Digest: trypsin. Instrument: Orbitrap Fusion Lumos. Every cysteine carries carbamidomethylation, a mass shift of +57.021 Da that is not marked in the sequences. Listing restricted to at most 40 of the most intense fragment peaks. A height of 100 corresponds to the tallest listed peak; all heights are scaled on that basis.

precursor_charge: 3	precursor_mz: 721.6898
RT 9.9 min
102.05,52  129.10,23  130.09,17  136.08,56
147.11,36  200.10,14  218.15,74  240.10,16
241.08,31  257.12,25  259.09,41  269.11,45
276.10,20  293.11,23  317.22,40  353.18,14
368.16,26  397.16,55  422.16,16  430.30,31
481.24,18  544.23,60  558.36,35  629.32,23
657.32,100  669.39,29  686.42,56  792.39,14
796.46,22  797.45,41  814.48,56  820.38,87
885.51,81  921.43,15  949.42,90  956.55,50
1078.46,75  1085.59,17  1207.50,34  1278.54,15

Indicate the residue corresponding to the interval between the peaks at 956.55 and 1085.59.
They sit 129.04 apart, and that matches glutamate (E) (residue mass 129.04).

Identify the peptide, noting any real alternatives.
MHQFLYEEEAAQQQLVAK (99%)

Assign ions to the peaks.
147.11 (y1), 218.15 (y2), 317.22 (y3), 430.30 (y4), 558.36 (y5), 686.42 (y6), 814.48 (y7), 885.51 (y8), 956.55 (y9), 1085.59 (y10), 269.11 (b2), 397.16 (b3), 544.23 (b4), 657.32 (b5), 820.38 (b6), 949.42 (b7), 1078.46 (b8), 1207.50 (b9), 1278.54 (b10), 129.10 (y1-18), 130.09 (y1-17), 669.39 (y6-17), 797.45 (y7-17), 629.32 (a5), 792.39 (a6), 921.43 (a7), 200.10 (int. AQ), 241.08 (int. EE-18), 257.12 (int. QQ), 259.09 (int. EE), 293.11 (int. YE), 422.16 (int. YEE), 102.05 (immonium E), 136.08 (immonium Y)

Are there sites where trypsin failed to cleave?
None.